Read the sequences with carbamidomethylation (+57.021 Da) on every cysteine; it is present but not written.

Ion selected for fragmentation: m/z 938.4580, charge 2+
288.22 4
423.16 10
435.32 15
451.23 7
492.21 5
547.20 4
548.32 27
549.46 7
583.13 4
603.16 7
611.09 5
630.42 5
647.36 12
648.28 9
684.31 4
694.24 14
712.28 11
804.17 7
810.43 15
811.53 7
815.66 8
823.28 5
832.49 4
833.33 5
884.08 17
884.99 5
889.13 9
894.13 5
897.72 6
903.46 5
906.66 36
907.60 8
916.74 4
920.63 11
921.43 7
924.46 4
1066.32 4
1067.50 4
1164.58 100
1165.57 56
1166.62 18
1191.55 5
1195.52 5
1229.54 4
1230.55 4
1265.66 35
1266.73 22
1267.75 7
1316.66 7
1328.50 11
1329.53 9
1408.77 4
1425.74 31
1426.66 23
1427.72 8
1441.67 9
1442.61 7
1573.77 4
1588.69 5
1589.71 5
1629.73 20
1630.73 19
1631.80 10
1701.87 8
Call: VM[+15.9949]GFCTPQEYVLFLR (confident, 99%)
Modified residues: oxidation on M2
Calculated mass: 1874.9059 Da
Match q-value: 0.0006
Taxon: Mycobacterium tuberculosis
Precursor neutral mass: 1874.901 Da
Order taken from the database: G3-F4, Q8-E9
Marked peaks: 288.22: y2; 435.32: y3; 548.32: y4; 647.36: y5; 810.43: y6; 1067.50: y8; 1164.58: y9; 1265.66: y10; 1425.74: y11; 1629.73: y13; 889.13: y14^2; 451.23: b4; 611.09: b5; 712.28: b6; 1066.32: b9; 1229.54: b10; 1328.50: b11; 1441.67: b12; 1588.69: b13; 1701.87: b14; 630.42: y5-NH3; 1408.77: y11-NH3; 694.24: b6-H2O; 423.16: a4; 684.31: a6; 549.46: y4 iso1; 811.53: y6 iso1; 1165.57: y9 iso1; 1230.55: b10 iso1; 1266.73: y10 iso1; 1329.53: b11 iso1; 1426.66: y11 iso1; 1442.61: b12 iso1; 1589.71: b13 iso1; 1630.73: y13 iso1

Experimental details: Taxonomy: Mycobacterium tuberculosis variant bovis BCG. The sample: strain: BCG; material: membrane vesicles; extract: SDS-PAGE in-gel tryptic digest. Digested with trypsin. Tandem mass spectra were obtained on LTQ Orbitrap Velos Pro. Fragment masses are of low resolution, good to about 0.5 m/z.